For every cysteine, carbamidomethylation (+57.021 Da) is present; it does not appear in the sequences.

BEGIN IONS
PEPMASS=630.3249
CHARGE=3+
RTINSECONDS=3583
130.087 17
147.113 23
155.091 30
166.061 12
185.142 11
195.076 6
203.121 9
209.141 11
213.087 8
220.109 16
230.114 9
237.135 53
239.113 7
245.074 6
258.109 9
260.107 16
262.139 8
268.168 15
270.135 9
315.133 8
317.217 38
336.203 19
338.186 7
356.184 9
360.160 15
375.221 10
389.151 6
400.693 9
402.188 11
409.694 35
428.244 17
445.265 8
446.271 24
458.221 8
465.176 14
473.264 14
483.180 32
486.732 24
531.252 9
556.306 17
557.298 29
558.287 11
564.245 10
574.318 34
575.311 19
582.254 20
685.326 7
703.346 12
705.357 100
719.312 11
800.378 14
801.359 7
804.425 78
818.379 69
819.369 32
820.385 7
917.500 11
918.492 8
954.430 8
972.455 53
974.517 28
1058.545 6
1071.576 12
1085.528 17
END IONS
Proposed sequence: VHVHTEDPGLVMQEGLK
Conf.: 99%
Mods: none
Formula: C82H133N23O26S
Intensity explained: 72%
Cleavages seen: 12 of 16
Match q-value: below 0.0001
Organism: Streptococcus pneumoniae
Neutral mass: 1887.953 Da
Labelled peaks: 130.087 [y1-17]; 147.113 [y1]; 209.141 [a2]; 213.087 [DP internal]; 230.114 [QE-28 internal]; 237.135 [b2]; 239.113 [HT internal]; 258.109 [QE internal]; 260.107 [MQ internal]; 268.168 [PGL internal]; 315.133 [QEG internal]; 317.217 [y3]; 336.203 [b3]; 389.151 [MQE internal]; 400.693 [b7-18^2]; 409.694 [b7^2]; 428.244 [y4-18]; 445.265 [a4]; 458.221 [b8^2]; 473.264 [b4]; 483.180 [HTED internal]; 486.732 [b9^2]; 556.306 [b5-18]; 557.298 [y5-17]; 574.318 [b5]; 703.346 [b6]; 705.357 [y6]; 800.378 [b7-18]; 804.425 [y7]; 818.379 [b7]; 917.500 [y8]; 954.430 [b9-18]; 972.455 [b9]; 974.517 [y9]; 1071.576 [y10]; 1085.528 [b10]

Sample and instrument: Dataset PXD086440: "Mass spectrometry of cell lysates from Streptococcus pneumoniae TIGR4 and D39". Species in the dataset: Streptococcus pneumoniae TIGR4 and Streptococcus pneumoniae D39. Sample conditions: strain: TIGR4; genotype: wild type; material: cell lysate; extract: size-exclusion fractions 4-5, >10 kDa, SDS-PAGE band. Enzyme used for proteolysis: trypsin. Measurements were performed with Q Exactive HF as the instrument.